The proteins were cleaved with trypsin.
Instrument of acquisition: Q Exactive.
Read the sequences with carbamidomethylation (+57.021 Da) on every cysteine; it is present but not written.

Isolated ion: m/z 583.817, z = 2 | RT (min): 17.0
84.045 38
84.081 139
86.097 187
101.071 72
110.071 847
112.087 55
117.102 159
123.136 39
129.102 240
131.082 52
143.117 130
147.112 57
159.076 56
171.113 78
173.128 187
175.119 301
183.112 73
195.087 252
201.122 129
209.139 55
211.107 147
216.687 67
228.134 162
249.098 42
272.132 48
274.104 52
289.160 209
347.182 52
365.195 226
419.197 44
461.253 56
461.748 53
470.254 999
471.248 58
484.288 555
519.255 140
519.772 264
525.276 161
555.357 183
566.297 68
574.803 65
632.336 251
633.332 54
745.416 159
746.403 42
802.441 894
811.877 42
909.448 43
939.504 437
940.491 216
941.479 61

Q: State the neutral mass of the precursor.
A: 1165.619 Da; that is (m/z − 1.00728) times 2.

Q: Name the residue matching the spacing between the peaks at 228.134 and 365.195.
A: The residue matching the gap of 137.061 is histidine (H), residue mass 137.059.

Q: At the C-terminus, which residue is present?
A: That is arginine (R).

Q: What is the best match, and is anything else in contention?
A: VQHGLITENR, 99%

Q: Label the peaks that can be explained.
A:
y1+ +R 175.119
y2+ +N 289.160
y4+ +TE 519.255
y5+ +I 632.336
y6+ +L 745.416
y7+ +G 802.441
y8+ +H 939.504
y8++ 470.254
b2+ +VQ 228.134
b3+ +H 365.195
y2-NH3+ 272.132
y8-H2O++ 461.253
y8-NH3++ 461.748
y9-H2O++ 525.276
b2-NH3+ 211.107
b3-H2O+ 347.182
p-H2O++ 574.803
internal GL-CO 143.117
internal GL 171.113
internal HG 195.087
immonium E-H2O 84.045
immonium L/I 86.097
immonium Q 101.071
immonium H 110.071
immonium R-NH3 112.087

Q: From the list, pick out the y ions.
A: y1, y2, y4, y5, y6, y7 and y8.

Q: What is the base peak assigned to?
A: m/z 470.254 is labelled y8++, which refers to the last 8 residues (HGLITENR), charge 2+.

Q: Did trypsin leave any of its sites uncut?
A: There are none.

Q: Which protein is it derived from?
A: SnoaL-like domain-containing protein (FRAAL5602, Q0RE76), residues 114 to 123.